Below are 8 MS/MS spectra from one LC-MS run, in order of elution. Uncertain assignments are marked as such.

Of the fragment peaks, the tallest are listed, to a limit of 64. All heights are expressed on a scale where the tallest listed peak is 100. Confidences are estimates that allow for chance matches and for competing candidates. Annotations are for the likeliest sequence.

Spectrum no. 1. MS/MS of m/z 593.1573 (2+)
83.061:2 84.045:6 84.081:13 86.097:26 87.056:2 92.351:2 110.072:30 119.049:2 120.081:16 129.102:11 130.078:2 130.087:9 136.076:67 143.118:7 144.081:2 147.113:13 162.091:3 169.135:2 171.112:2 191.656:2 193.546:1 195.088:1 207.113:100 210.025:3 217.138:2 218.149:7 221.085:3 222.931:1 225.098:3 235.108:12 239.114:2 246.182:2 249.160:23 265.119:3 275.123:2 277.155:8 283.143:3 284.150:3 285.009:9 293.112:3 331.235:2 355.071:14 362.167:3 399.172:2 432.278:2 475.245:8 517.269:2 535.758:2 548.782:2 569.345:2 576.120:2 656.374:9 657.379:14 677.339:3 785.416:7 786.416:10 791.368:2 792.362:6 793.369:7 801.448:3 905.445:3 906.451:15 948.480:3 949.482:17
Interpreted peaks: none made
Likeliest peptide: no reliable match
Observed mass: 1184.300 Da

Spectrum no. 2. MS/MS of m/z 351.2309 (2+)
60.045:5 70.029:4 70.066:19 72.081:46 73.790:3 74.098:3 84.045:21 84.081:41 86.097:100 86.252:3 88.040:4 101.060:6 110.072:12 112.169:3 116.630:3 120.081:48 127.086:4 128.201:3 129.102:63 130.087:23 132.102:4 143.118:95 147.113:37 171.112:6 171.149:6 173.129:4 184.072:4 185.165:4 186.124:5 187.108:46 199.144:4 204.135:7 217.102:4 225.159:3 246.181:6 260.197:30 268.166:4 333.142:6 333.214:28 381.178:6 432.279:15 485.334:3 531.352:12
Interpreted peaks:
mz,ion
86.097,imm L/I
143.118,a2+
129.102,y1-H2O+
187.108,internal VS
72.081,imm V
84.081,imm K-NH3
147.113,y1+
333.214,y3+
130.087,y1-NH3+
432.279,y4+
531.352,y5+
171.112,b2+
171.149,internal VV-CO
246.181,y2+
60.045,imm S
199.144,internal VV
Likeliest peptide: GLVVSVK (prob. 85%)
Share of listed intensity explained: 71%; Observed mass: 700.447 Da

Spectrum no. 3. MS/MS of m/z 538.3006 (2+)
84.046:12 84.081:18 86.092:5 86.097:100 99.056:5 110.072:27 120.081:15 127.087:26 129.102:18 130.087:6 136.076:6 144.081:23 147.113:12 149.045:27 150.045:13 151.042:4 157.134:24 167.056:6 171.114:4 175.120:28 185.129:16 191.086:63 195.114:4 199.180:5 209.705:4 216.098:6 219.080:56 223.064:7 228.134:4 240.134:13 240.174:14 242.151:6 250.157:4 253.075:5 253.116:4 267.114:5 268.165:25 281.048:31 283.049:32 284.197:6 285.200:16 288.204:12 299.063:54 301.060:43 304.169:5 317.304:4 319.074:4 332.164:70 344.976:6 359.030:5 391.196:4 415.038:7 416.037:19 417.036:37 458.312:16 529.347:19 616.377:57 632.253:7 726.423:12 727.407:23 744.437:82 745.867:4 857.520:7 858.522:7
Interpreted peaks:
mz,ion
86.097,imm L/I
744.437,y7+
332.164,b3+
191.086,a2+
616.377,y6+
219.080,b2+
175.120,y1+
268.165,b3-CH4SO+
157.134,internal AI-CO
727.407,y7-NH3+
529.347,y5+
185.129,internal AI
458.312,y4+
726.423,y7-H2O+
288.204,y2+
84.046,imm Q-NH3
858.522,y8+ isotope
857.520,y8+
242.151,internal IQ
284.197,internal GLL
216.098,internal QS
304.169,a3+
171.114,internal GL
Likeliest peptide: M[+15.9949]AIQSAGLLR (prob. 98%)
Share of listed intensity explained: 54%; Observed mass: 1074.587 Da

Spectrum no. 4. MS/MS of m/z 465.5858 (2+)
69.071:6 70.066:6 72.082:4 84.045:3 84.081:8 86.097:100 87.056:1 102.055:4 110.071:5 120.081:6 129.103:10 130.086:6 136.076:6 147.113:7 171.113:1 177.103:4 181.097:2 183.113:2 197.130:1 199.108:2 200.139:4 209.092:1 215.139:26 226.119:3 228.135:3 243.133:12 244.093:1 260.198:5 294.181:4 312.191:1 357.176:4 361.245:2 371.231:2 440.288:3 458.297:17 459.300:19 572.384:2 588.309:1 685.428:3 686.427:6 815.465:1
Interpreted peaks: none made
Likeliest peptide: no reliable match
Observed mass: 929.157 Da

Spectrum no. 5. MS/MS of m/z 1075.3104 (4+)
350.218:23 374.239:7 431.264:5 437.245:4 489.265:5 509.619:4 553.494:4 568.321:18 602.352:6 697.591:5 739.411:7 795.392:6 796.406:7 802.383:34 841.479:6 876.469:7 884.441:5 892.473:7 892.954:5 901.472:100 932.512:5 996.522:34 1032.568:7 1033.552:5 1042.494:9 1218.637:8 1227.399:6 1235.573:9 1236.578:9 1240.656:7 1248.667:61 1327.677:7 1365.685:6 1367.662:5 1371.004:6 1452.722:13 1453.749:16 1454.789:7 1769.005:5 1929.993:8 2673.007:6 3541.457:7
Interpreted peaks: none made
Likeliest peptide: unassigned
Observed mass: 4297.212 Da

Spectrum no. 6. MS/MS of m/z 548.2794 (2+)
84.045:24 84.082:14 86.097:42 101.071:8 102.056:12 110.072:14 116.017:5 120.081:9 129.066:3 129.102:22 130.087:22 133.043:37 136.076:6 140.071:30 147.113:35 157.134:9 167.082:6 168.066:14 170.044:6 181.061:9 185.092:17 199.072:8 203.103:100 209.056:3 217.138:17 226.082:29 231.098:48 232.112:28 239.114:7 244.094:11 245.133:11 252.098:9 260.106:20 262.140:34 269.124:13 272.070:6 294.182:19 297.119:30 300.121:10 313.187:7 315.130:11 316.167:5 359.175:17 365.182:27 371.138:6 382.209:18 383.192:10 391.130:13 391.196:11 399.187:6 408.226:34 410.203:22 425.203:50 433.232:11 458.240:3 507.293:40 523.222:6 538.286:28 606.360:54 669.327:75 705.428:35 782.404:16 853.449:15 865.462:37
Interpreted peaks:
mz,ion
606.360,y5+
86.097,imm L/I
507.293,y4+
133.043,imm C(cam)
147.113,y1+
408.226,y3+
129.102,y1-H2O+
130.087,y1-NH3+
294.182,y2+
84.082,imm K-NH3
391.196,y3-NH3+
120.081,imm F
199.072,b2-H2O+
313.187,internal VVN
Likeliest peptide: TDC[+57.0215]IVVNFK (prob. 95%)
Share of listed intensity explained: 27%; Protein match: indole-3-glycerol-phosphate synthase (BB432_03555, A0AAX0RIB2); Observed mass: 1094.544 Da

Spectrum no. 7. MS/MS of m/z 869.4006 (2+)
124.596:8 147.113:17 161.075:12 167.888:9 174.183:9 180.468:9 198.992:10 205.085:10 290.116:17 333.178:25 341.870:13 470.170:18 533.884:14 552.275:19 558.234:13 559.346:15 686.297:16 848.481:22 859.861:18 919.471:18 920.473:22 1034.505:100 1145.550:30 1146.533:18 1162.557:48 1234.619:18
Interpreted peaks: none made
Likeliest peptide: no reliable match
Observed mass: 1736.787 Da

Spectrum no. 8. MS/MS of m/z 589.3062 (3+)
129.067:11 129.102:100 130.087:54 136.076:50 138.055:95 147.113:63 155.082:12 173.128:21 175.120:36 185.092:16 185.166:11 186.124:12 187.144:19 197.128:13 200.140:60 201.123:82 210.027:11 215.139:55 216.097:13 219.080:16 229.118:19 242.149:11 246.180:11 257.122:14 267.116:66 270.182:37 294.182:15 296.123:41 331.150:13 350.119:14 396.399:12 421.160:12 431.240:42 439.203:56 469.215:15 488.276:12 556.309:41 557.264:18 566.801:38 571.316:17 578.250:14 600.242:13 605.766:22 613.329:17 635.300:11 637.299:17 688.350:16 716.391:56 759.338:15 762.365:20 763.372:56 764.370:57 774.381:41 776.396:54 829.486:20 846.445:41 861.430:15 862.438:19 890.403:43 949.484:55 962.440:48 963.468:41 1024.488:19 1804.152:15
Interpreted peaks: none made
Likeliest peptide: no confident match
Observed mass: 1764.897 Da

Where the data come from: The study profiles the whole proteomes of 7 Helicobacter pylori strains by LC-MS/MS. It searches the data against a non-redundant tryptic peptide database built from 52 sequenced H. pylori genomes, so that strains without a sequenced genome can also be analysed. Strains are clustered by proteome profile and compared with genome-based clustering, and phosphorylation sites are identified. Experimental condition: organism: Helicobacter pylori. Proteins were cut into peptides with trypsin.